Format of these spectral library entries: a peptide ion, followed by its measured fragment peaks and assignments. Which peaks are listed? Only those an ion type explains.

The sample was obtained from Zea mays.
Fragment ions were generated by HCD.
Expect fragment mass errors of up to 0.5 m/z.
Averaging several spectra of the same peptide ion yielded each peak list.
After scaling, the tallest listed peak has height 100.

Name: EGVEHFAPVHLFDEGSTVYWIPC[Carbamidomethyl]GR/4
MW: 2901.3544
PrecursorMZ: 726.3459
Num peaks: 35
136.1 26 imm Y
159.1 32 imm W
175.2 4 y1+
187.2 4 b2+
245.2 10 y4++
350.2 8 b6++
392.3 7 y3+
472.3 8 y4-NH3+
489.4 100 y4+
490.3 22 y4+ isotope
552.5 12 b10++ or b5+
602.4 27 y5+
603.4 9 y5+ isotope
609.1 7 b11++
681.4 4 b6-H2O+
682.6 5 b12++
699.4 7 b6+
740.2 11 b13++
752.5 5 b7-H2O+
770.5 10 b7+ or y13++
788.5 34 y6+
789.5 14 y6+ isotope
804.7 9 b14++
833.2 14 b15++
876.7 8 b16++
918.2 43 b17-H2O++
927.3 14 b17++
951.6 21 y7+
952.6 10 y7+ isotope
966.6 7 b9+
967.7 26 b18-H2O++
976.8 11 b18++
1058.3 12 b19++ or y18-H2O++
1103.6 4 b10+
1216.7 4 b11+
How sure: high

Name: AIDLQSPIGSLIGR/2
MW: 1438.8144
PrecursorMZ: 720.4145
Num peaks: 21
185.1 26 b2+
232.1 14 y2+
300.1 76 b3+
458.2 8 y4+
602.3 22 y6+
603.3 7 y6+ isotope
715.4 7 y7+
794.4 4 y8-H2O+
812.4 100 y8+
813.5 38 y8+ isotope
821.4 6 b8-NH3+
881.4 6 y9-H2O+
899.5 90 y9+
900.5 47 y9+ isotope
1009.6 11 y10-H2O+
1010.5 16 y10-NH3+
1027.5 44 y10+
1028.6 24 y10+ isotope
1140.7 11 y11+
1141.6 8 y11+ isotope
1255.7 20 y12+
How sure: high

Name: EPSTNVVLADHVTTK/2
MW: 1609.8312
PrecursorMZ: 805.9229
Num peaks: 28
147.2 13 y1+
199.2 13 a2+
209.1 18 b2-H2O+
248.2 10 y2+
296.2 12 b3-H2O+
349.2 29 y3+
397.3 15 b4-H2O+
448.3 25 y4+
511.3 35 b5-H2O+
582.4 9 b11++
585.4 42 y5+
586.5 9 y5+ isotope
610.4 87 b6-H2O+
700.4 22 y6+
709.5 12 b7-H2O+
771.5 47 y7+
772.6 11 y7+ isotope
797.2 39 precursor-H2O++
866.6 9 y8-H2O+
884.6 84 y8+
885.6 23 y8+ isotope
965.6 10 y9-H2O+
983.6 100 y9+
984.6 38 y9+ isotope
1082.7 31 y10+
1083.7 13 y10+ isotope
1196.8 23 y11+
1384.9 10 y13+
How sure: high